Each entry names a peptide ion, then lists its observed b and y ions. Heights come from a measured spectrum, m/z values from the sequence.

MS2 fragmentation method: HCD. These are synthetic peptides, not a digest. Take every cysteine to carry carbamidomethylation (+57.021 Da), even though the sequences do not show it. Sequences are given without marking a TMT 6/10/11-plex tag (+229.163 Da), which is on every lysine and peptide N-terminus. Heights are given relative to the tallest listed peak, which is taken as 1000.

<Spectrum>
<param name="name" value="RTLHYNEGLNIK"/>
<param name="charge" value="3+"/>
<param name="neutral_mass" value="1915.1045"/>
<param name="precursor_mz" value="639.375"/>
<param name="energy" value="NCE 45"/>
<Mz>1200.632 1143.611 1014.568 902.551 900.525 773.508 737.462 714.383 657.362 603.403 600.820 600.403 572.309 508.801 507.788 489.360 487.319 451.779 450.766 386.271 376.276 369.235 300.705 244.163 193.639</Mz>
<relInt>40 30 50 30 40 170 230 50 50 350 280 240 140 90 340 330 100 20 150 220 1000 570 50 90 40</relInt>
<annotation>"b(8)" "b(7)" "b(6)" "y(6)" "b(5)" "y(5)" "b(4)" "b(10)(2+)" "b(9)(2+)" "y(3)" "b(8)(2+)" "b(3)" "b(7)(2+)" "y(7)(2+)" "b(6)(2+)" "y(2)" "b(2)" "y(6)(2+)" "b(5)(2+)" "b(1)" "y(1)" "b(4)(2+)" "b(3)(2+)" "b(2)(2+)" "b(1)(2+)"</annotation>
</Spectrum>

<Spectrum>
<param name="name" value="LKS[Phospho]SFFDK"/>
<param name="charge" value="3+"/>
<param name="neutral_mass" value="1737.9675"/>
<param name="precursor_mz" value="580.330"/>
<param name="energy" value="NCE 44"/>
<Mz>872.472 785.440 700.512 638.371 491.303 376.276 350.760 343.254</Mz>
<relInt>80 110 20 230 230 1000 200 330</relInt>
<annotation>"y(5)" "y(4)" "b(2)" "y(3)" "y(2)" "y(1)" "b(2)(2+)" "b(1)"</annotation>
</Spectrum>

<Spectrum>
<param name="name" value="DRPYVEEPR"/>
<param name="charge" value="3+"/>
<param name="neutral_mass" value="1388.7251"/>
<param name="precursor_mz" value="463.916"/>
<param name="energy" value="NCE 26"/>
<Mz>889.441 629.325 608.314 559.788 530.257 495.266 401.214 272.172 251.153 175.119</Mz>
<relInt>20 20 20 1000 30 90 10 470 40 20</relInt>
<annotation>"y(7)" "y(5)" "b(8)(2+)" "b(7)(2+)" "y(4)" "b(6)(2+)" "y(3)" "y(2)" "b(2)(2+)" "y(1)"</annotation>
</Spectrum>

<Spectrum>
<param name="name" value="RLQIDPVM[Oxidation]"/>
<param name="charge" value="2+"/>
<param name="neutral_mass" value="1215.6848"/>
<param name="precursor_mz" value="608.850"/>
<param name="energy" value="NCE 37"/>
<Mz>855.525 740.498 627.414 526.327 499.355 476.793 428.266 386.271 370.753 362.174 265.122 166.053</Mz>
<relInt>150 10 20 60 10 160 1000 10 10 30 20 60</relInt>
<annotation>"b(5)" "b(4)" "b(3)" "b(7)(2+)" "b(2)" "b(6)(2+)" "b(5)(2+)" "b(1)" "b(4)(2+)" "y(3)" "y(2)" "y(1)"</annotation>
</Spectrum>

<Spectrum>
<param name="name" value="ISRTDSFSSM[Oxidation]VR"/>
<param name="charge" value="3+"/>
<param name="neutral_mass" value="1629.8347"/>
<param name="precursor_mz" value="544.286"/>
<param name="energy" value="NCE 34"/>
<Mz>829.387 679.335 605.817 595.287 562.301 518.785 445.251 401.735 293.697 274.187 175.119</Mz>
<relInt>77 77 115 77 38 38 77 1000 77 38 192</relInt>
<annotation>"y(7)" "b(10)(2+)" "b(9)(2+)" "y(5)" "b(8)(2+)" "b(7)(2+)" "b(6)(2+)" "b(5)(2+)" "b(3)(2+)" "y(2)" "y(1)"</annotation>
</Spectrum>